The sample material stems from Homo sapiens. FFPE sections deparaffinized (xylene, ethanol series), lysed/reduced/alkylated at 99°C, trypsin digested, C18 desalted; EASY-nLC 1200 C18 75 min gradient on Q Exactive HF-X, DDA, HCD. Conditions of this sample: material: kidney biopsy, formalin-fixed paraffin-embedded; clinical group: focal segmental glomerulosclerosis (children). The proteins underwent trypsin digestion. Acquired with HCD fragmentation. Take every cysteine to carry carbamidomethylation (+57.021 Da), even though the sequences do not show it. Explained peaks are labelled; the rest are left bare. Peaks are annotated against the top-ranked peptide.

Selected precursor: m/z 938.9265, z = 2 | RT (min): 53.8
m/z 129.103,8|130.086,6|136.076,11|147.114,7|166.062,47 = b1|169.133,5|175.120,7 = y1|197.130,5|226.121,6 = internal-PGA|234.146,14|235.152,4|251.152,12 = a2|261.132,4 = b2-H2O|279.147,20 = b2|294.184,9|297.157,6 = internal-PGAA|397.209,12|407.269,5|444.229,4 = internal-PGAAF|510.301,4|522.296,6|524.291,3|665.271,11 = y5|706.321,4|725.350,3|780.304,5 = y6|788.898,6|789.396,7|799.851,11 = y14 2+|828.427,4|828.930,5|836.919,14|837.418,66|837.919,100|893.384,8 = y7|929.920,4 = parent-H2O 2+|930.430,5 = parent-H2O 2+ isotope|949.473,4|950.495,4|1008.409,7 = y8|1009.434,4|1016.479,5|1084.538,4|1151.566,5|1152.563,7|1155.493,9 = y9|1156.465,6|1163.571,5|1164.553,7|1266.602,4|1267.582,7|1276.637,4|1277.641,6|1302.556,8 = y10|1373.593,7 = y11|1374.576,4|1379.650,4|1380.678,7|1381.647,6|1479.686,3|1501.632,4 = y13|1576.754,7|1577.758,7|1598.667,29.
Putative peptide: [+27.9949]-HIPGAAFFDIDQCSDR
How sure: 85%
Other candidates: none
Calculated mass: 1875.8210 Da | Intensity explained: 29% | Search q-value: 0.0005 | Organism: Homo sapiens | Measured neutral mass: 1875.838 Da | Order taken from the database: G4-A5, Q12-D15